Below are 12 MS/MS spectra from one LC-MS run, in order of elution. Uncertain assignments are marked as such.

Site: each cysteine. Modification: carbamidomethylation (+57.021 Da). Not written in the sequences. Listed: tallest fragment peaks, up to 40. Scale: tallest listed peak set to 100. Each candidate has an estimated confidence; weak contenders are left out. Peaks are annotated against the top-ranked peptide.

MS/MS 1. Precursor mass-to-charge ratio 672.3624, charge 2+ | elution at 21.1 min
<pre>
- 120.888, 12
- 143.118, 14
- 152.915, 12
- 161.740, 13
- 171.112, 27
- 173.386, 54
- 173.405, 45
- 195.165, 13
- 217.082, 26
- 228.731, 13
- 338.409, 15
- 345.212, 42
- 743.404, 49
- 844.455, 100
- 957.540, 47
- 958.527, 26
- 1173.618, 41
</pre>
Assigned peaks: 345.212 -> y3 +PTK | 844.455 -> y9 | 957.540 -> y10 +L | 1173.618 -> y12 +SE | 171.112 -> b2 +VA | 743.404 -> b8 | 143.118 -> a2 | 217.082 -> SE internal
Peptide call: VASELTAANAAPTK
Probability correct: 90%
Not ruled out: none found
Calculated mass: 1342.7092 Da
Explained intensity: 63%
Specificity: one end was not made by the enzyme

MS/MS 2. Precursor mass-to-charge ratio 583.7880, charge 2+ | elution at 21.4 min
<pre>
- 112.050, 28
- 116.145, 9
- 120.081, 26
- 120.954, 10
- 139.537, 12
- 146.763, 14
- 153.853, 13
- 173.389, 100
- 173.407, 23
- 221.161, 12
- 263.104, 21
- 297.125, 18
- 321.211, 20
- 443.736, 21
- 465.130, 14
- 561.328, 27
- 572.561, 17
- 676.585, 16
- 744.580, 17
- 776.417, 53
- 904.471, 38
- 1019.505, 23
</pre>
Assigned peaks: 561.328 -> y5 | 776.417 -> y7 +SQ | 904.471 -> y8 +Q | 1019.505 -> y9 +D | 263.104 -> b2 +FD | 443.736 -> y8-H2O 2+ | 120.081 -> immonium F
Peptide call: FDQSQAETLK
Probability correct: 90%
Not ruled out: none found
Calculated mass: 1165.5615 Da
Explained intensity: 40%
Specificity: one end was not made by the enzyme

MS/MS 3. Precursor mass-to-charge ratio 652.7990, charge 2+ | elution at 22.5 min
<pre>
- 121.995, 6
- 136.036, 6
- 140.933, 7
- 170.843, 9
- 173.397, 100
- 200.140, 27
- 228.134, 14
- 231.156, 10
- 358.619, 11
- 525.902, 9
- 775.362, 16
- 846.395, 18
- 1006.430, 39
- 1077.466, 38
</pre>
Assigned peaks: 775.362 -> y6 | 846.395 -> y7 +A | 1006.430 -> y8 +C | 1077.466 -> y9 +A | 228.134 -> b2 +NL | 200.140 -> a2
Peptide call: NLACADDIEQR
Probability correct: 90%
Not ruled out: none found
Calculated mass: 1303.5827 Da
Explained intensity: 49%
Specificity: one end was not made by the enzyme

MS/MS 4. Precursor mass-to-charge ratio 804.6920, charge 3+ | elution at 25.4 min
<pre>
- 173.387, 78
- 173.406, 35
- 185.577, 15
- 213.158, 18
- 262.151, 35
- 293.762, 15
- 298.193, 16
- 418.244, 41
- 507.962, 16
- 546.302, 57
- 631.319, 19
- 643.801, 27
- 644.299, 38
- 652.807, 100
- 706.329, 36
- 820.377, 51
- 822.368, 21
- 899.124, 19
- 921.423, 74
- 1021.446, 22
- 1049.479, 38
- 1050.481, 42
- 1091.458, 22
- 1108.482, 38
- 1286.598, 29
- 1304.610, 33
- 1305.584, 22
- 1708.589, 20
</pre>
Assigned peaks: 262.151 -> y2 +SR | 418.244 -> y4 +GV | 546.302 -> y6 +GA | 706.329 -> y7 +C | 820.377 -> y8 +N | 921.423 -> y9 +T | 1049.479 -> y11 +GA | 1304.610 -> y14 +PGT | 652.807 -> y14 2+ | 213.158 -> b2 +LV | 631.319 -> b6 | 1021.446 -> b9 +TCE | 1108.482 -> b10 +S | 1286.598 -> y14-H2O | 643.801 -> y14-H2O 2+ | 644.299 -> y14-NH3 2+ | 1091.458 -> b10-NH3 | 1050.481 -> y11 isotope
Peptide call: LVN(+0.98)GVM(+15.99)TCESPGTGATNCGAGVSR
Probability correct: 85%
Not ruled out: none found
Calculated mass: 2411.0515 Da
Explained intensity: 74%

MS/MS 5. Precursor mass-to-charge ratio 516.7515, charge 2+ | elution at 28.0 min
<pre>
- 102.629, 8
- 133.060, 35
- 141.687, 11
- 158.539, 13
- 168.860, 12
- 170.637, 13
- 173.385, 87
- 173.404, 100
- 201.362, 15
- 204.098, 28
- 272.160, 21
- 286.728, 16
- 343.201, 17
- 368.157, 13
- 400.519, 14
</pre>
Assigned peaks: 133.060 -> y1 +N | 204.098 -> y2 +A | 272.160 -> b3 +SAL | 343.201 -> b4 +A
Peptide call: SALAAAESQAN
Probability correct: 85%
Not ruled out: none found
Calculated mass: 1031.4884 Da
Explained intensity: 25%
Specificity: one end was not made by the enzyme

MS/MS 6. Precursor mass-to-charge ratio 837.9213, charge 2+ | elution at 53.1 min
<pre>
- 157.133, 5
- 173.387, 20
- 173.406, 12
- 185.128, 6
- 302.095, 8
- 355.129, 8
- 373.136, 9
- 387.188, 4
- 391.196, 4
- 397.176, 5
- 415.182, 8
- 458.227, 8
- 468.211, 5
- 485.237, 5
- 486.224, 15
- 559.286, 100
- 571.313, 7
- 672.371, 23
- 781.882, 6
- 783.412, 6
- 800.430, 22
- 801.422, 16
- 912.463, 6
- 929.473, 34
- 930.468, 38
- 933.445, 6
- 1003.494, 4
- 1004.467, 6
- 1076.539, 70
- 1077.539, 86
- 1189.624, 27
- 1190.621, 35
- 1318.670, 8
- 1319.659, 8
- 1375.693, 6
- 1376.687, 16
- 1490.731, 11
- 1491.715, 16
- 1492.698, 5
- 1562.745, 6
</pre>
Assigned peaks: 391.196 -> y3 +SER | 559.286 -> y5 +PA | 672.371 -> y6 +I | 801.422 -> y7 +Q(+0.98) | 930.468 -> y8 +E | 1077.539 -> y9 +F | 1190.621 -> y10 +I | 1319.659 -> y11 +E | 1376.687 -> y12 +G | 1490.731 -> y13 +N | 185.128 -> b2 +IA | 485.237 -> b5 +NGE | 1003.494 -> b9 | 783.412 -> y7-H2O | 912.463 -> y8-H2O | 468.211 -> b5-NH3 | 157.133 -> a2
Peptide call: IANGEIFEQ(+0.98)IPASER
Probability correct: 80%
Not ruled out: IAN(+0.98)GEIFEQIPASER [5%]
Same sequence; the site is what is uncertain.

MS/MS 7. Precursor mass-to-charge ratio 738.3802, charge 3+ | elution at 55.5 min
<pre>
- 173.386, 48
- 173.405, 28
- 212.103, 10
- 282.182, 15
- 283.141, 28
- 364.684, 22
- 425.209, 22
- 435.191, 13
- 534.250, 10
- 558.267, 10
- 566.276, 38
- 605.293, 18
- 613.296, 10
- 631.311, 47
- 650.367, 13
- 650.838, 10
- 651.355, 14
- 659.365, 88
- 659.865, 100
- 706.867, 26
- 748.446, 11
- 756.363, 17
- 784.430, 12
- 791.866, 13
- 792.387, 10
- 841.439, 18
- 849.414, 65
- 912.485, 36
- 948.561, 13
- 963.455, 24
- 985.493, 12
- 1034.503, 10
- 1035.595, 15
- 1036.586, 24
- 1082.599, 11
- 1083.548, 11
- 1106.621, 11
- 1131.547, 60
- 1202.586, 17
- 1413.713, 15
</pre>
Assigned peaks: 534.250 -> y5 | 849.414 -> y8 +PFA | 425.209 -> y8 2+ | 963.455 -> y9 +N | 1034.503 -> y10 +A | 1131.547 -> y11 +P | 566.276 -> y11 2+ | 1202.586 -> y12 +A | 706.867 -> y14 2+ +PL | 605.293 -> b6 | 1082.599 -> b11 | 282.182 -> PLA internal | 283.141 -> PAN internal | 435.191 -> PSYS internal | 631.311 -> PSYSPV internal
Peptide call: AVPSYSPVPLAPANPFADANSK
Probability correct: 90%
Not ruled out: none found
Calculated mass: 2212.1164 Da
Explained intensity: 41%
Specificity: one end was not made by the enzyme

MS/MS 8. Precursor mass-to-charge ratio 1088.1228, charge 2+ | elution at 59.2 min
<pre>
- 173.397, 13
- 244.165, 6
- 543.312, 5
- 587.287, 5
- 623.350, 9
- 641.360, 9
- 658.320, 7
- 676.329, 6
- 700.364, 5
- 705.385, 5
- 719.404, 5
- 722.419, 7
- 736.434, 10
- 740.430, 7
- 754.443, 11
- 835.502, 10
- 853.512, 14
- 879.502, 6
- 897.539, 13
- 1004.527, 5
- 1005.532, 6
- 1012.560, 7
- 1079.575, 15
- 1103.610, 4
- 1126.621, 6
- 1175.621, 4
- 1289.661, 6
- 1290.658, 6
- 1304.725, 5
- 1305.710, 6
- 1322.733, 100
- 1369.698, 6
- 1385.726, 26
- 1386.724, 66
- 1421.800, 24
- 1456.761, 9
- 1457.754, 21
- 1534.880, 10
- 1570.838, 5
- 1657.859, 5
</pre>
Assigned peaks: 244.165 -> y2 +PK | 543.312 -> y5 +VAE | 897.539 -> y9 | 1012.560 -> y10 +N(+0.98) | 1322.733 -> y13 +PVN | 1421.800 -> y14 +V | 1534.880 -> y15 +I | 641.360 -> b7 | 754.443 -> b8 +I | 853.512 -> b9 +V | 1304.725 -> y13-H2O | 1305.710 -> y13-NH3 | 623.350 -> b7-H2O | 736.434 -> b8-H2O | 835.502 -> b9-H2O
Peptide call: LGLAGTQIVPVNN(+0.98)GALIVAEPK
Probability correct: 90%
Not ruled out: none found
Calculated mass: 2174.2311 Da
Explained intensity: 48%

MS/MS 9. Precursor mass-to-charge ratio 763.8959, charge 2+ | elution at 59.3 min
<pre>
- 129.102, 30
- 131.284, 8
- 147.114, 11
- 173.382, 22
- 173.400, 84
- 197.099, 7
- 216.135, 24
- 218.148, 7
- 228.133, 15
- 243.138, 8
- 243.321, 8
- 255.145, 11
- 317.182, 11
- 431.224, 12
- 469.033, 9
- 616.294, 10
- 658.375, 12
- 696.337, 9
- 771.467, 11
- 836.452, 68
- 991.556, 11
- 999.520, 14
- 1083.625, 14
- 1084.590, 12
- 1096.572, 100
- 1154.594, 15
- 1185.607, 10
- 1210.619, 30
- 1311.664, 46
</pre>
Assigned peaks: 147.114 -> y1 +K | 218.148 -> y2 +A | 836.452 -> y8 | 999.520 -> y9 +Y | 1096.572 -> y10 +P | 1210.619 -> y11 +N | 1311.664 -> y12 +T | 216.135 -> b2 +SK | 317.182 -> b3 +T | 431.224 -> b4 +N | 129.102 -> y1-H2O
Peptide call: SKTNPYPYSVTAAK
Probability correct: 99%
Not ruled out: none found
Calculated mass: 1525.7777 Da
Explained intensity: 56%
Specificity: one end was not made by the enzyme

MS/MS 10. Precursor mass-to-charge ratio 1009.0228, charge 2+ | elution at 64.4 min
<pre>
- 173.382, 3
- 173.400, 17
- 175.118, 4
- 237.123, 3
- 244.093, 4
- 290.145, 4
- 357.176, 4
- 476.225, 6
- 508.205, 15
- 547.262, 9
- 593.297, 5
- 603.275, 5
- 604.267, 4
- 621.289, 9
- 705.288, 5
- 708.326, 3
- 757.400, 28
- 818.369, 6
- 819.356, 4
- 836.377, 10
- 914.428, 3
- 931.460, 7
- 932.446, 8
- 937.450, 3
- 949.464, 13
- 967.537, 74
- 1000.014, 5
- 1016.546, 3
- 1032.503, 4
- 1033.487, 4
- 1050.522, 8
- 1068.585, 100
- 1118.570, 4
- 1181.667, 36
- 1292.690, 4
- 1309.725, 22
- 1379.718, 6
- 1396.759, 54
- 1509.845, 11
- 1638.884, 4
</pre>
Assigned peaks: 175.118 -> y1 +R | 290.145 -> y2 +D | 476.225 -> y3 +W | 547.262 -> y4 +A | 757.400 -> y6 +PI | 967.537 -> y8 +PL | 1068.585 -> y9 +T | 1181.667 -> y10 +I | 1309.725 -> y11 +Q | 1396.759 -> y12 +S | 1509.845 -> y13 +L | 1638.884 -> y14 +E | 508.205 -> b4 | 621.289 -> b5 +L | 708.326 -> b6 +S | 836.377 -> b7 +Q | 949.464 -> b8 +I | 1292.690 -> y11-NH3 | 603.275 -> b5-H2O | 604.267 -> b5-NH3 | 818.369 -> b7-H2O | 819.356 -> b7-NH3 | 931.460 -> b8-H2O | 932.446 -> b8-NH3 | 1032.503 -> b9-H2O | 1033.487 -> b9-NH3 | 237.123 -> a2 | 593.297 -> a5 | 1000.014 -> p-H2O 2+ | 244.093 -> NE internal | 357.176 -> NEL internal
Peptide call: TYNELSQITPLPIAWDR
Probability correct: 99%
Not ruled out: none found
Calculated mass: 2016.0316 Da
Explained intensity: 90%
Specificity: one end was not made by the enzyme

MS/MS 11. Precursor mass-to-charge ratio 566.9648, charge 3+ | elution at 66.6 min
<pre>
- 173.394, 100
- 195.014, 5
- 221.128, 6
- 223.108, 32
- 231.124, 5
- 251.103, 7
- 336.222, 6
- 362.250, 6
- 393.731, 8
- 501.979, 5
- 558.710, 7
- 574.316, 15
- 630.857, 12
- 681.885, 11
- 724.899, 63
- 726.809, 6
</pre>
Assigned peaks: 336.222 -> y5 2+ | 393.731 -> y6 2+ +N(+0.98) | 574.316 -> y9 2+ +FVD | 630.857 -> y10 2+ +L | 724.899 -> y12 2+ +ST | 251.103 -> b2 +SY | 223.108 -> a2
Peptide call: SYSTLFVDN(+0.98)ILNRR
Probability correct: 70%
Not ruled out: SYSTLFVDNILN(+0.98)RR [20%]
Same sequence; the site is what is uncertain.

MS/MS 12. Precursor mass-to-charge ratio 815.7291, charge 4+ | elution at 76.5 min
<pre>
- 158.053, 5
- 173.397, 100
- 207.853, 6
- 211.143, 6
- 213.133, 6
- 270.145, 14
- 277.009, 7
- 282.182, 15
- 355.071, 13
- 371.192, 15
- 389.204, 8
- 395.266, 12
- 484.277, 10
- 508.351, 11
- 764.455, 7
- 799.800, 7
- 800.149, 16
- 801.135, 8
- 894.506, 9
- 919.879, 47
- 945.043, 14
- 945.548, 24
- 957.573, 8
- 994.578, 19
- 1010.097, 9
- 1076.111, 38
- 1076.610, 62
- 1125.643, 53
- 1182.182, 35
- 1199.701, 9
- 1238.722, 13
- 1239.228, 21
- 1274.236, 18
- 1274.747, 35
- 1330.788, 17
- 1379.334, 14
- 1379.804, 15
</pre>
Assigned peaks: 894.506 -> y16 2+ | 945.043 -> y17 2+ +T | 994.578 -> y18 2+ +V | 1076.111 -> y19 2+ +Y | 1125.643 -> y20 2+ +V | 1182.182 -> y21 2+ +I | 1238.722 -> y22 2+ +L | 1274.236 -> y23 2+ +A | 1330.788 -> y24 2+ +L | 1379.334 -> y25 2+ +P | 919.879 -> y25 3+ | 957.573 -> y26 3+ +I | 389.204 -> b4 | 270.145 -> b3-H2O | 371.192 -> b4-H2O | 484.277 -> b5-H2O | 211.143 -> IP internal | 282.182 -> PLA internal | 395.266 -> IPLA internal | 508.351 -> PLALI internal | 945.548 -> y17 2+ isotope | 1076.610 -> y19 2+ isotope | 1239.228 -> y22 2+ isotope | 1274.747 -> y23 2+ isotope
Peptide call: TSVTIPLALIVYVTFIVVGIKKQGFGGYFK with an M+1 precursor
Probability correct: 90%
Not ruled out: none found
Calculated mass: 3257.8832 Da
Explained intensity: 71%

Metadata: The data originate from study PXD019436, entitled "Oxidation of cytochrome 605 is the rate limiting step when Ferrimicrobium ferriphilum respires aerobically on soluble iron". Sampled organism(s): Ferrimicrobium acidiphilum DSM 19497. Sample details: run type: fraction series; strain: DSM 19497; material: cells; fraction: basic reverse phase fraction 01. Digestion enzyme: trypsin. Mass spectrometer: Orbitrap Fusion. Fragmentation method: HCD.